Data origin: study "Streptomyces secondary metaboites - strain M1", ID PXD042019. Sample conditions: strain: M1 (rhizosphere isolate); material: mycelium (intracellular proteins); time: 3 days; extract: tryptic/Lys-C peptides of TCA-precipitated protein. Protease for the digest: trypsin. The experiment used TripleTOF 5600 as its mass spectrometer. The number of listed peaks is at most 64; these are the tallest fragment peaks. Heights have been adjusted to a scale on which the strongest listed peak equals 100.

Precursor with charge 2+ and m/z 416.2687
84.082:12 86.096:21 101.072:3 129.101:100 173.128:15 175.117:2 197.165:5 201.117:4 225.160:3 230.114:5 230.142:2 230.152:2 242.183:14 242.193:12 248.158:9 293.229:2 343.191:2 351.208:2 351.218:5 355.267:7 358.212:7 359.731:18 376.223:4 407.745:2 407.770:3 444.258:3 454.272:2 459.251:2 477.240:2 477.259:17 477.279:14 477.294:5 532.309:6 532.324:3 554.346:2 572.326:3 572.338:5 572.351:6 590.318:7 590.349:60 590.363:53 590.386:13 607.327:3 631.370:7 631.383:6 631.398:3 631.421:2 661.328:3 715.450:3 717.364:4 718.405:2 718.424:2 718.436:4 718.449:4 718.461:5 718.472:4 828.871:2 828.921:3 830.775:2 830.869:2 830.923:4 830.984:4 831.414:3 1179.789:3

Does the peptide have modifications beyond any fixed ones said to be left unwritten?
None to report.

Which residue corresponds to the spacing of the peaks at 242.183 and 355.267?
The separation is 113.084, consistent with leucine or isoleucine (L/I) at residue mass 113.084.

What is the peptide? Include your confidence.
LKITQTK
Match confidence: 99%
Lower-ranked matches: -

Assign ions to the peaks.
y2 at 248.158, y3 at 376.223, y4 at 477.259, y5 at 590.349, y6 at 718.449, y6(2+) at 359.731, b2 at 242.183, b3 at 355.267, y1-18 at 129.101, y2-18 at 230.152, y3-18 at 358.212, y4-18 at 459.251, y5-18 at 572.338, y6-17(2+) at 351.218, b2-17 at 225.160, precursor-17(2+) at 407.745, immonium L/I at 86.096

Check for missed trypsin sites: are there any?
1 altogether: after K2.